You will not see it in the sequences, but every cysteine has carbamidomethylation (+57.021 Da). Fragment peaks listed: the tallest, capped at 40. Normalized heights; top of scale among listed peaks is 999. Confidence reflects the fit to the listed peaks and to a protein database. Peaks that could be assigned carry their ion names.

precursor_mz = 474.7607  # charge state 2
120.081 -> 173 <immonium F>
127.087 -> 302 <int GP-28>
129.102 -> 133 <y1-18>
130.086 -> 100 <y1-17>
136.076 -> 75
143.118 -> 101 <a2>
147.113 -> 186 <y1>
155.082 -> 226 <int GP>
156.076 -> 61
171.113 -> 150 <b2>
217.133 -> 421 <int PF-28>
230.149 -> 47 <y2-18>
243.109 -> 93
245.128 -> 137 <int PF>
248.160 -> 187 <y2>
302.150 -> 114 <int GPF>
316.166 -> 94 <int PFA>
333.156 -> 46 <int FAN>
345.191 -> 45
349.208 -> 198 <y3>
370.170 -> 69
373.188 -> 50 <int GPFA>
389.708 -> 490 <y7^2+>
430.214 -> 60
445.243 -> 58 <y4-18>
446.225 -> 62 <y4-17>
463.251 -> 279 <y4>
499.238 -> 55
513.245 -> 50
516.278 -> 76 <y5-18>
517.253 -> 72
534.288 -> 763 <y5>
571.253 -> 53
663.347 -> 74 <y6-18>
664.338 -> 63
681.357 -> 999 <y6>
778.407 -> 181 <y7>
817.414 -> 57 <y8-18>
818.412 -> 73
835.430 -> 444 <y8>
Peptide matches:
- IGPFANTTK (confident)
Modifications: none
Monoisotopic mass: 947.5076 Da
Error: -0.8 ppm
Share of listed intensity explained: 89%
Observed mass: 947.507 Da

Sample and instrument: The sample: run type: standard. Fragmentation was done with HCD. Material: synthetic peptides.